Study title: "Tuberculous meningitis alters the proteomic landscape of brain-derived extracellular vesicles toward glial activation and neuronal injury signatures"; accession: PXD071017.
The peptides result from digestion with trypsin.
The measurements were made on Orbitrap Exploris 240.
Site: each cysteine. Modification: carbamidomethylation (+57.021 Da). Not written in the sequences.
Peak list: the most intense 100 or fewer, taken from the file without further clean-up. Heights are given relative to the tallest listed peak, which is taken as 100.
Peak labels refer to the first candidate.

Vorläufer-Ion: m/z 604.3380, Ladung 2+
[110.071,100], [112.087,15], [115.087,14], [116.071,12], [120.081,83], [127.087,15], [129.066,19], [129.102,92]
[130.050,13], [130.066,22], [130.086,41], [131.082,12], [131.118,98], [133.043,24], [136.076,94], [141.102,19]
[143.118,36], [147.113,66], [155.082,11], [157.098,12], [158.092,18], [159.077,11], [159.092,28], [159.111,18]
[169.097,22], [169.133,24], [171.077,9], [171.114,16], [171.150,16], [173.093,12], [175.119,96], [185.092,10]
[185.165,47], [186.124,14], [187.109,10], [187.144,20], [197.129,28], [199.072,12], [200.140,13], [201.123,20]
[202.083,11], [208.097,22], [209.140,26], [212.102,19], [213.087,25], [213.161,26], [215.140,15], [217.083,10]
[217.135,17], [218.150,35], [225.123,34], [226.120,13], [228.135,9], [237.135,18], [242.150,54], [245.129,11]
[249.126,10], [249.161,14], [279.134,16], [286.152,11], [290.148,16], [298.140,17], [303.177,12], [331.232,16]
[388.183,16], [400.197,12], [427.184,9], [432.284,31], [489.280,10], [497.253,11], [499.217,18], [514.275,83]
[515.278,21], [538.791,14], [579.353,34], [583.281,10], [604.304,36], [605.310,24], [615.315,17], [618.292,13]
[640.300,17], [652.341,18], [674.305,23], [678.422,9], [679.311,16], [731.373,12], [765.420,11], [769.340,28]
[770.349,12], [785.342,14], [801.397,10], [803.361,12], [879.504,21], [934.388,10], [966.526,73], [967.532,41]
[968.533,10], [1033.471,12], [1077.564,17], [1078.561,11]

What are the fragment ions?
mz,ion
147.11,y1 +K
218.15,y2 +A
331.23,y3 +I
432.28,y4 +T
579.35,y5 +F
678.42,y6 +V
879.50,y8 +SN
966.53,y9 +S
242.15,b2 +LQ
129.10,y1-H2O
130.09,y1-NH3
200.14,y2-H2O
201.12,y2-NH3
1077.56,y10-NH3
538.79,y10-H2O^2+
225.12,b2-NH3
388.18,internal-SSNV
120.08,Imm-F
967.53,y9 M+1
968.53,y9 M+2
1078.56,y10-NH3 M+1

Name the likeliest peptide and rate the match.
LQSSNVFTIAK - 99%

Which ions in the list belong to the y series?
y1, y2, y3, y4, y5, y6, y8 and y9.

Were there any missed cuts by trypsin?
None.

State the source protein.
AP complex subunit beta (AP1B1, G1SXB8), residues 819 to 829.

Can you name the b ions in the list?
b2.